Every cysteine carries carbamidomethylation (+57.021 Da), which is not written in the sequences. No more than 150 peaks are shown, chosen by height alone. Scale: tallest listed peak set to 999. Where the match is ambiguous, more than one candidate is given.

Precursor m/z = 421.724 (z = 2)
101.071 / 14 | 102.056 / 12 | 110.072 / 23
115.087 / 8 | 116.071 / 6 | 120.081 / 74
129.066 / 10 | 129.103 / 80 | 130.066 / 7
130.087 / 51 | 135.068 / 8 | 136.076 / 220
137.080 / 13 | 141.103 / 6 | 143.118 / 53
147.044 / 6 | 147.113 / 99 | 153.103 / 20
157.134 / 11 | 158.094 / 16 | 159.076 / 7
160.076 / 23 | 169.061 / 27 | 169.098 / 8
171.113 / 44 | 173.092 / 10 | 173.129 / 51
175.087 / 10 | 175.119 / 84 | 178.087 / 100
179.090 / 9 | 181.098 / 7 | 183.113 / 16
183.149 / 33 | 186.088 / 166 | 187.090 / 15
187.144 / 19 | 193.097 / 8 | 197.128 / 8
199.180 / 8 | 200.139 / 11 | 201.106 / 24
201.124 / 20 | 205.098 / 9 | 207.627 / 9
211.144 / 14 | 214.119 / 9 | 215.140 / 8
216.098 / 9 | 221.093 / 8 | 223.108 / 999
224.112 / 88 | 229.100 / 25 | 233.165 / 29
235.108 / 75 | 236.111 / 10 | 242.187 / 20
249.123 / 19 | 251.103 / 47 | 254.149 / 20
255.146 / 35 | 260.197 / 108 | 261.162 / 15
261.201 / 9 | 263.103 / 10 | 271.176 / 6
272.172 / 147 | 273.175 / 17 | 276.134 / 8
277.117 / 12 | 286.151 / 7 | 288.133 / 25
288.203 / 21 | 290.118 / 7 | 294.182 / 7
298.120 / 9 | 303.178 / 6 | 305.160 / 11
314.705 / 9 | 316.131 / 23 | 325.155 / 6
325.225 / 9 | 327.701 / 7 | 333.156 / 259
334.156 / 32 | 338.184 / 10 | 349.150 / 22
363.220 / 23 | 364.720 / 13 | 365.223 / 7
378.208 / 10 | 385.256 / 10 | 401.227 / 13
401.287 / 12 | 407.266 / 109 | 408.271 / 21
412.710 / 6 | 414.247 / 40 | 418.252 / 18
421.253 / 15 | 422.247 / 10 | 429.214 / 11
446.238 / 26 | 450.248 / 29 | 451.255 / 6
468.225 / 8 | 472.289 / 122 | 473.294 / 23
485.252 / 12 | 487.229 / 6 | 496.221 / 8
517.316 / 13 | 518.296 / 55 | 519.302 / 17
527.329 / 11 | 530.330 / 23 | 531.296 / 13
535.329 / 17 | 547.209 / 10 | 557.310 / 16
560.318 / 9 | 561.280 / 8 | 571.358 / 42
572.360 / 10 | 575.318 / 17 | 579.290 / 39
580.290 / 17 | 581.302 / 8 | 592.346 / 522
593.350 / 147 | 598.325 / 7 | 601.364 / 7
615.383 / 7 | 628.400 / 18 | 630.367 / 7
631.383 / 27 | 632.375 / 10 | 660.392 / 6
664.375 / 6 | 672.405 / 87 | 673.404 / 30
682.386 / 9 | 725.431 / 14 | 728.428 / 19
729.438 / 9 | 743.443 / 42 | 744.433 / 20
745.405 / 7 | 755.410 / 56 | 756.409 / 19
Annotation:
y(1) +K 147.113
y(2) +L 260.197
y(3) +F 407.266
y(4) +Q 535.329
y(5) +G 592.346
y(6) +Y 755.410
y(6)++ 378.208
b(2) +SY 251.103
y(1)-H2O 129.103
y(1)-NH3 130.087
y(2)-H2O 242.187
y(4)-H2O 517.316
y(4)-NH3 518.296
y(5)-NH3 575.318
b(3)-H2O 290.118
a(2) 223.108
int GQ-CO 158.094
int GQ 186.088
int YG-CO 193.097
int YG 221.093
int FL-CO 233.165
int FL 261.162
int QF 276.134
int GQF 333.156
int YGQ 349.150
int GQFL 446.238
int YGQF 496.221
imm. Q 101.071
imm. F 120.081
imm. Y 136.076
imm. Y isotope 137.080
int GQ isotope 187.090
a(2) isotope 224.112
y(2) isotope 261.201
int GQF isotope 334.156
y(3) isotope 408.271
y(4)-NH3 isotope 519.302
y(5) isotope 593.350
y(6) isotope 756.409
Proposed peptides:
  SYGQFLK - very strong
Chemical formula: C40H59N9O11
Calculated monoisotopic mass: 841.4334 Da
Share of listed intensity explained: 61%
Cleavages seen: 6 of 6
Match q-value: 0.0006
From protein: Phosphomannomutase (rfbB, Q06951)
Organism: Vibrio cholerae
Neutral mass: 841.433 Da
Stretches of unproven order: none

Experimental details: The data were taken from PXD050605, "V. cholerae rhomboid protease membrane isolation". Organism of origin: Vibrio cholerae O1 biovar El Tor str. N16961. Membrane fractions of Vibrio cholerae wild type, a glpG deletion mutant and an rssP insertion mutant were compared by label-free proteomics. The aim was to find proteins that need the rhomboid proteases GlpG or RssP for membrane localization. Sample details: strain: N16961; material: membrane fraction; fraction: gel band 10. The enzyme used for digestion was trypsin. MS used: Orbitrap Fusion Lumos.